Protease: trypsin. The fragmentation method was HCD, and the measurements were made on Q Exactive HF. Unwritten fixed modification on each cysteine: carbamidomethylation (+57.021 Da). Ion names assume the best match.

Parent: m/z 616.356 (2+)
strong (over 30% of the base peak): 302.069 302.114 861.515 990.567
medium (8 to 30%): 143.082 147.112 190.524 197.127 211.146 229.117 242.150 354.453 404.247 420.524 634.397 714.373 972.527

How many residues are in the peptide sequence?
Peptide length = 11 residues.

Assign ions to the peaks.
147.112 y1+ +K, 634.397 y5+, 861.515 y7+ +NL, 990.567 y8+ +E, 143.082 b2+ +AA, 242.150 b3+ +V, 972.527 b9+, 229.117 int. VE

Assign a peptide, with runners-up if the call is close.
AAVENLFNLIK - 0.99

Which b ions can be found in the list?
b2, b3 and b9.

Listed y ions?
y1, y5, y7 and y8.

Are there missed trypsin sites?
There are none.

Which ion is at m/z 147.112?
The ion observed at m/z 147.112 is y1+. It represents the last residue (K), charge 1+.